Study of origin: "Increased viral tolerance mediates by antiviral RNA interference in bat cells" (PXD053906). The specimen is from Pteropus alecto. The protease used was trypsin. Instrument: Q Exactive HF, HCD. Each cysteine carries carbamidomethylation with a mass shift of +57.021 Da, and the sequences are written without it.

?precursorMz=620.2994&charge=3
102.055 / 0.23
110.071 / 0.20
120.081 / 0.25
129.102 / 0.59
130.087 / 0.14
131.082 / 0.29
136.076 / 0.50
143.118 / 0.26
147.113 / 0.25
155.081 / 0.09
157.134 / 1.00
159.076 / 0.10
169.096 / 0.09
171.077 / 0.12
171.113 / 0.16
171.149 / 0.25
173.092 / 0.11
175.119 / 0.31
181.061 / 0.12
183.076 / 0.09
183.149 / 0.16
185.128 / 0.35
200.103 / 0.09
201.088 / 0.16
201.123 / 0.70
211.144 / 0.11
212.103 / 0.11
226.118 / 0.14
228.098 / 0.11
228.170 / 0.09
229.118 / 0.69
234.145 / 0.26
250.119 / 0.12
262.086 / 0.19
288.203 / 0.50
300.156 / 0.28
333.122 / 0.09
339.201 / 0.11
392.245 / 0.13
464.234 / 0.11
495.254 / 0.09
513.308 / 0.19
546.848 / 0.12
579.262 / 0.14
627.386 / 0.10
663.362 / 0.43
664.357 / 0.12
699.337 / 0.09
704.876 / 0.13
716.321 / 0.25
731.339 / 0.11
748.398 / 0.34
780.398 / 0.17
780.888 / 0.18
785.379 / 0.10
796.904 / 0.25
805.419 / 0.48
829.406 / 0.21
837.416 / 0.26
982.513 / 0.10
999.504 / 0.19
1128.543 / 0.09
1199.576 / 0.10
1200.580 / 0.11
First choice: VEAVNM[Oxidation]AEGIIHDTESK, very high, 99%
Calculated mass: 1857.8778 Da
Error: -0.8 ppm
Matched intensity: 34%
Backbone bonds with an ion: 10 of 16
Protein's organism: Pteropus alecto
Measured neutral mass: 1857.876 Da
Order taken from the database: V1-E2, V4-A7, G9-I10, T14-E15
Ion assignments: {"102.055": "immonium E", "110.071": "immonium H", "129.102": "y1-H2O", "130.087": "y1-NH3", "147.113": "y1", "173.092": "y3-H2O(2+)", "201.123": "a2", "229.118": "b2", "234.145": "y2", "300.156": "b3", "333.122": "int NM[Oxidation]A", "464.234": "y4", "495.254": "b5-H2O", "579.262": "y5", "716.321": "y6", "731.339": "b7", "829.406": "y7", "999.504": "y9", "1128.543": "y10"}